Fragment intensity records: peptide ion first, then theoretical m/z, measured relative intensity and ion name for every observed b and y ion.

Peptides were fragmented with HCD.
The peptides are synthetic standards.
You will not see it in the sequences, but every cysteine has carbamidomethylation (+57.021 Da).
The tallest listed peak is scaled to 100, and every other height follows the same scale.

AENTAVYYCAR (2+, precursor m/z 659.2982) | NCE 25
175.12 [4%] [y1]; 201.09 [20%] [b2]
246.16 [3%] [y2]; 315.13 [13%] [b3]
406.19 [13%] [y3]; 416.18 [14%] [b4]
487.21 [15%] [b5]; 559.26 [3%] [y9++]
569.25 [34%] [y4]; 586.28 [8%] [b6]
732.31 [100%] [y5]; 749.35 [2%] [b7]
831.38 [91%] [y6]; 902.42 [50%] [y7]
1003.47 [18%] [y8]; 1117.51 [18%] [y9]

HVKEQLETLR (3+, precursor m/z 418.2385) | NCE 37
175.12 [58%] [y1]; 237.13 [58%] [b2]
247.64 [8%] [b4++]; 288.20 [18%] [y2]
311.67 [4%] [b5++]; 365.23 [5%] [b3]
389.25 [72%] [y3]; 483.26 [3%] [b8++]
494.27 [6%] [b4]; 508.79 [4%] [y8++]
518.29 [100%] [y4]; 622.33 [8%] [b5]
631.38 [45%] [y5]; 759.44 [10%] [y6]
888.48 [17%] [y7]

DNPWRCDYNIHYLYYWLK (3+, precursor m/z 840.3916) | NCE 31
147.11 [89%] [y1]; 230.08 [20%] [b2]
260.20 [63%] [y2]; 327.13 [7%] [b3]
446.28 [34%] [y3]; 513.21 [10%] [b4]
554.22 [7%] [b8++]; 593.31 [57%] [y8++]
609.34 [23%] [y4]; 611.24 [19%] [b9++]
649.85 [8%] [y9++]; 667.78 [11%] [b10++]
706.87 [2%] [y10++]; 736.31 [100%] [b11++]
772.40 [27%] [y5]; 788.40 [20%] [y11++]
817.84 [97%] [b12++]; 829.34 [12%] [b6]
874.39 [88%] [b13++]; 885.49 [54%] [y6]
944.37 [42%] [b7]; 955.92 [74%] [b14++]
1037.45 [47%] [b15++]; 1048.55 [77%] [y7]
1107.43 [18%] [b8]; 1130.49 [14%] [b16++]
1145.55 [7%] [y16++]; 1185.61 [41%] [y8]
1187.03 [10%] [b17++]; 1221.47 [49%] [b9]
1298.69 [3%] [y9]; 1334.56 [67%] [b10]
1471.62 [3%] [b11]

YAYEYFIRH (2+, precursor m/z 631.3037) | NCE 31
156.08 [92%] [y1]; 235.11 [79%] [b2]
312.18 [26%] [y2]; 368.20 [8%] [y5++]
398.17 [18%] [b3]; 425.26 [26%] [y3]
432.72 [4%] [y6++]; 514.25 [55%] [y7++]
527.21 [14%] [b4]; 549.77 [18%] [y8++]
572.33 [52%] [y4]; 735.39 [100%] [y5]
864.44 [74%] [y6]; 1027.50 [87%] [y7]
1098.54 [27%] [y8]; 1106.53 [13%] [b8]

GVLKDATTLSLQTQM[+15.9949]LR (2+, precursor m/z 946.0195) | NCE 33
157.10 [35%] [b2]; 175.12 [65%] [y1]
270.18 [24%] [b3]; 288.20 [14%] [y2]
435.24 [14%] [y3]; 513.30 [76%] [b5]
563.30 [14%] [y4]; 584.34 [38%] [b6]
664.34 [35%] [y5]; 792.40 [32%] [y6]
811.43 [35%] [y14++]; 867.97 [22%] [y15++]
899.52 [16%] [b9]; 905.49 [35%] [y7]
992.52 [97%] [y8]; 1105.60 [57%] [y9]
1206.65 [84%] [y10]; 1307.70 [70%] [y11]
1378.74 [62%] [y12]; 1493.76 [100%] [y13]

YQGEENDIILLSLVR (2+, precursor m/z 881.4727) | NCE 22
175.12 [16%] [y1]; 274.19 [12%] [y2]
292.13 [100%] [b2]; 349.15 [10%] [b3]
387.27 [20%] [y3]; 474.30 [91%] [y4]
478.19 [23%] [b4]; 587.39 [39%] [y5]
607.24 [13%] [b5]; 700.47 [72%] [y6]
721.28 [8%] [b6]; 735.91 [9%] [y13++]
799.94 [23%] [y14++]; 813.56 [58%] [y7]
836.31 [18%] [b7]; 926.64 [21%] [y8]
949.39 [25%] [b8]; 1041.67 [15%] [y9]
1062.47 [31%] [b9]; 1155.71 [28%] [y10]
1175.56 [21%] [b10]; 1284.75 [27%] [y11]
1288.64 [35%] [b11]; 1375.67 [6%] [b12]
1413.79 [8%] [y12]; 1470.82 [84%] [y13]
1587.83 [4%] [b14]

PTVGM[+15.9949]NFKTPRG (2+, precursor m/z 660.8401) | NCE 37
199.11 [100%] [b2]; 298.18 [10%] [b3]
329.19 [90%] [y3]; 355.20 [24%] [b4]
410.23 [10%] [y7++]; 430.24 [74%] [y4]
512.26 [35%] [y9++]; 558.34 [57%] [y5]
612.31 [17%] [y11++]; 705.40 [46%] [y6]
819.45 [53%] [y7]; 1023.50 [32%] [y9]
1122.57 [12%] [y10]

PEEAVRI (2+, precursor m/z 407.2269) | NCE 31
132.10 [2%] [y1]; 227.10 [22%] [b2]
288.20 [5%] [y2]; 341.68 [4%] [b6++]
356.15 [5%] [b3]; 387.27 [5%] [y3]
427.18 [2%] [b4]; 458.31 [26%] [y4]
587.35 [72%] [y5]; 716.39 [100%] [y6]

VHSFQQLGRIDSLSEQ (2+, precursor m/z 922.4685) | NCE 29
147.08 [21%] [y1]; 237.13 [100%] [b2]
276.12 [5%] [y2]; 324.17 [27%] [b3]
363.15 [9%] [y3]; 471.24 [4%] [b4]
476.24 [3%] [y4]; 527.28 [2%] [b9++]
563.27 [5%] [y5]; 583.83 [3%] [b10++]
599.29 [10%] [b5]; 641.34 [10%] [b11++]
678.29 [1%] [y6]; 684.85 [16%] [b12++]
741.40 [19%] [b13++]; 784.91 [17%] [b14++]
791.38 [3%] [y7]; 840.44 [32%] [b7]
849.43 [26%] [b15++]; 872.93 [30%] [y15++]
897.46 [2%] [b8]; 947.48 [3%] [y8]
1004.50 [23%] [y9]; 1053.56 [6%] [b9]
1117.58 [16%] [y10]; 1166.64 [6%] [b10]
1245.64 [18%] [y11]; 1281.67 [14%] [b11]
1368.70 [4%] [b12]; 1373.70 [13%] [y12]
1481.79 [10%] [b13]; 1520.77 [21%] [y13]
1568.82 [5%] [b14]; 1607.80 [74%] [y14]
1697.86 [6%] [b15]

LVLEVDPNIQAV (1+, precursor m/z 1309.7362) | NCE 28
213.16 [8%] [b2]; 317.18 [7%] [y3]
326.24 [6%] [b3]; 430.27 [5%] [y4]
455.29 [20%] [b4]; 554.35 [9%] [b5]
641.36 [100%] [y6]; 669.38 [32%] [b6]
756.39 [18%] [y7]; 766.43 [2%] [b7]
855.46 [4%] [y8]; 880.48 [17%] [b8]
984.50 [1%] [y9]; 993.56 [45%] [b9]
1097.58 [4%] [y10]; 1121.62 [13%] [b10]
1192.66 [12%] [b11]